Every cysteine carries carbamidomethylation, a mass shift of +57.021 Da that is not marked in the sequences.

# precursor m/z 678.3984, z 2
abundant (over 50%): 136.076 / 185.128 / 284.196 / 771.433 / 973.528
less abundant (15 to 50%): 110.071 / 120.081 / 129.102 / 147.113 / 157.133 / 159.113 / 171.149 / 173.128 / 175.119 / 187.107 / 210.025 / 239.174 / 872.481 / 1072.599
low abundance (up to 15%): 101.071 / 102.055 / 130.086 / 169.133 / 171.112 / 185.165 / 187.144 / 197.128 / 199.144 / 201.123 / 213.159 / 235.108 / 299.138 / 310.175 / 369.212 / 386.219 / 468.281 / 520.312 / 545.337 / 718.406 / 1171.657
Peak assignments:
771.433: y7
185.128: b2
973.528: y9
284.196: b3
1072.599: y10
157.133: a2
872.481: y8
159.113: internal VS-28
175.119: y1
187.107: internal VS
173.128: internal VT-28
171.149: internal VV-28
201.123: internal VT
185.165: internal LV-28
1171.657: y11
213.159: internal LV
386.219: y7^2
545.337: y5
102.055: imm(E)
199.144: internal VV
Candidate: ALVVTTPEVSAIR [0.50]; or AIVVTTPEVSAIR [0.50]
The sequence fits with Ile and with Leu.

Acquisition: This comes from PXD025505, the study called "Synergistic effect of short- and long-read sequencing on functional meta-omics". Recorded for this sample: organism: human gut metagenome; material: feces; clinical group: healthy; extract: protein fraction from sequential DNA/RNA/protein extraction, in-gel tryptic digest. Protease for the digest: trypsin. Mass spectrometer used: Q Exactive HF.